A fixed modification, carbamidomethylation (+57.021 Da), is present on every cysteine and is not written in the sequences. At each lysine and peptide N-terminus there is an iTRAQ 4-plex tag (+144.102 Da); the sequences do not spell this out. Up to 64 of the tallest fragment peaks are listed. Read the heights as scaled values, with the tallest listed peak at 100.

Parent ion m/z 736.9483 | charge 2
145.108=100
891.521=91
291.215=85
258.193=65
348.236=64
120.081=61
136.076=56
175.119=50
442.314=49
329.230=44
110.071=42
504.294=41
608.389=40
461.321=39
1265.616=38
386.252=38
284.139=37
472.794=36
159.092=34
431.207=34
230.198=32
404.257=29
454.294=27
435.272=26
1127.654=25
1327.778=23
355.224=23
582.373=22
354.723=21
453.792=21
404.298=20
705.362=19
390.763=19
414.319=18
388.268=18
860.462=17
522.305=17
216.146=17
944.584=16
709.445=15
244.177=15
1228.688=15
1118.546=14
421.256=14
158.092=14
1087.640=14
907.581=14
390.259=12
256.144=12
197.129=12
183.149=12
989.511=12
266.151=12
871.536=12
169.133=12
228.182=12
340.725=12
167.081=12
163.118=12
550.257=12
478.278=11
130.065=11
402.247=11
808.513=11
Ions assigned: y(1) at 291.215, y(2) at 348.236, y(3) at 461.321, y(4) at 608.389, y(6) at 891.521, y(8) at 1087.640, b(1) at 258.193, b(2) at 386.252, b(4) at 582.373, a(1) at 230.198, int PWF at 431.207, F immonium at 120.081, W immonium at 159.092, cleaved tag at 145.108
Peptide call: LQPVPWFIGK
Estimated confidence: very strong
Runners-up: none
Modifications: only the fixed ones | Monoisotopic mass: 1471.8795 Da | Mass error: +1.7 ppm | Source protein: Dynein axonemal heavy chain 3 (Dnah3, Q8BW94) | Location: 1650-1659 | Taxon: Mus musculus

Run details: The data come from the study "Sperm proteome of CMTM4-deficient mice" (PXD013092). The sample analysed here came from Mus musculus. Recorded for this sample: material: sperm; itraq mix: Cmtm4 knockout and wild type. Proteins were subjected to digestion with trypsin. Data acquired on Q Exactive.